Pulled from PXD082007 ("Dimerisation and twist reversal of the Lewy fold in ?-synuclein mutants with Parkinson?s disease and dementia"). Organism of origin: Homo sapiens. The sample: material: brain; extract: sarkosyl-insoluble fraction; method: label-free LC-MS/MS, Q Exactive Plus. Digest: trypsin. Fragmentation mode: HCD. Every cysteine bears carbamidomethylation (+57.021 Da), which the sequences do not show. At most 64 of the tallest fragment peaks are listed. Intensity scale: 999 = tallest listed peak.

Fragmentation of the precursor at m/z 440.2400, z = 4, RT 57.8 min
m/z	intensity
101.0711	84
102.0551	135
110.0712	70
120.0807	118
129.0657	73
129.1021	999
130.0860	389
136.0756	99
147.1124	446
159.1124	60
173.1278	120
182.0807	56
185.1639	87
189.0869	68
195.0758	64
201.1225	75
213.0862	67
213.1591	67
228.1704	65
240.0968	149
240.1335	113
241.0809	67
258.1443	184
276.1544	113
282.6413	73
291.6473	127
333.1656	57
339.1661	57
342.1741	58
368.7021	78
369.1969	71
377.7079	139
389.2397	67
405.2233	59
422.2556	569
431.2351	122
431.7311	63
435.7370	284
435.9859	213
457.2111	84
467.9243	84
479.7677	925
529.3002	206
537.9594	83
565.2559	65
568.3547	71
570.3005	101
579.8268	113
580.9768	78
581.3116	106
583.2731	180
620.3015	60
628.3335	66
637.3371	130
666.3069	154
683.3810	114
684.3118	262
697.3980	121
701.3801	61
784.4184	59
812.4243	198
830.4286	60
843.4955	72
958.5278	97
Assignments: 147.1124 -> y1, 276.1544 -> y2, 389.2397 -> y3, 843.4955 -> y7, 422.2556 -> y7++, 958.5278 -> y8, 479.7677 -> y8++, 529.3002 -> y9++, 579.8268 -> y10++, 637.3371 -> y11++, 701.3801 -> y12++, 467.9243 -> y12+++, 129.1021 -> y1-H2O, 130.0860 -> y1-NH3, 258.1443 -> y2-H2O, 628.3335 -> y11-H2O++, 240.0968 -> b2-H2O, 241.0809 -> b2-NH3, 339.1661 -> b3-H2O, 583.2731 -> b5-NH3, 291.6473 -> b5-H2O++, 684.3118 -> b6-NH3, 342.1741 -> b6-H2O++, 620.3015 -> b11-NH3++, 101.0711 -> a1, 435.7370 -> prec-H2O++++, 435.9859 -> prec-NH3++++, 173.1278 -> int TV-CO, 201.1225 -> int TV, 228.1704 -> int VK, 457.2111 -> int DGQR, 102.0551 -> imm E
Sequence: QEVKDTVDGQRILEK
Estimated probability: 99%
PTMs: none
Mass error: -0.6 ppm
Intensity explained: 70%
Neutral mass: 1756.931 Da
Residues whose order the peaks leave open: Q1-V3, G9-I12